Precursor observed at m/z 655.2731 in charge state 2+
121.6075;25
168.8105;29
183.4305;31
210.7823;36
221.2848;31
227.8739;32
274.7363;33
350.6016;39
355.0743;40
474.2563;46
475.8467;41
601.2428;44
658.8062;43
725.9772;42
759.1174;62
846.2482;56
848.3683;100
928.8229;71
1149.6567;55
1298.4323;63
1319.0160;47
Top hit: ESGSTDGDSPTEK - 60% or something unlisted - 40%
Precursor neutral mass: 1308.532 Da
Fragment annotation: [(474.2563, "y4"), (848.3683, "y8")]

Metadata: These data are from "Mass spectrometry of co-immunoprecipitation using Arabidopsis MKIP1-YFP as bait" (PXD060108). The sample was sourced from Arabidopsis thaliana. Sample details: strain: Col-0; extract: anti-YFP co-immunoprecipitate. Digestion was done with trypsin. Source instrument: Q Exactive. Note that fragments of known charge are reported as if singly charged.